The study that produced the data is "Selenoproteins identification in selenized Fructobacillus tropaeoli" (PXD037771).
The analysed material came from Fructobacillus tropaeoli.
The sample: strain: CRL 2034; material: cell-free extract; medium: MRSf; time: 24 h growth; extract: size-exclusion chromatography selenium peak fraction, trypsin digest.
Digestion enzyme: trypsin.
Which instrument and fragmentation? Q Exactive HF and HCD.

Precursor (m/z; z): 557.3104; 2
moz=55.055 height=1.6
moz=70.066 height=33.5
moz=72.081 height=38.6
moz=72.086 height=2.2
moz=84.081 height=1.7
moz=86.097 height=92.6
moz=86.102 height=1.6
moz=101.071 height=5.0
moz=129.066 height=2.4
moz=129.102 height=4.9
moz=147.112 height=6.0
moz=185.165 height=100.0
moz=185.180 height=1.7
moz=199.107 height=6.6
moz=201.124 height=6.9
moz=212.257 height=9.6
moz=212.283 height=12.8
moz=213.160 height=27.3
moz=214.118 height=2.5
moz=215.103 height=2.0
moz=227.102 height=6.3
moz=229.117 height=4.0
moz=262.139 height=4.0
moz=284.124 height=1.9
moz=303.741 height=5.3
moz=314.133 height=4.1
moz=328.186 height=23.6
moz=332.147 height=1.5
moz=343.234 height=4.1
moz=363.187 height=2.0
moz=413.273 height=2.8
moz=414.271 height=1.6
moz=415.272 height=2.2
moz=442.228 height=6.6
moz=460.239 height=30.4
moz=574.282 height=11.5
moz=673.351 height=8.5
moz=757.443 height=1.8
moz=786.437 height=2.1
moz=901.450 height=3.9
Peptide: LVDIVNPTDK
Certainty: very high
Other candidates: none
Modifications: none | Theoretical neutral mass: 1112.6077 Da | Mass error: -1.3 ppm | Bond coverage: 8 of 9 | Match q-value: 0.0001 | From protein: Small ribosomal subunit protein uS10 (rpsJ, A0A3F3HGQ8) | Taxon: Fructobacillus tropaeoli | Stretches of unproven order: L1-V2
Peak assignments:
- 70.066: immonium P
- 72.081: immonium V
- 84.081: immonium K-NH3
- 86.097: immonium L/I
- 129.102: y1-H2O
- 147.112: y1
- 185.165: a2
- 199.107: internal PT
- 201.124: internal DI-CO
- 213.160: b2
- 214.118: internal VN
- 215.103: internal VD
- 229.117: internal DI
- 262.139: y2
- 314.133: internal PTD
- 328.186: b3
- 363.187: y3
- 442.228: y4-H2O
- 460.239: y4
- 574.282: y5
- 673.351: y6
- 786.437: y7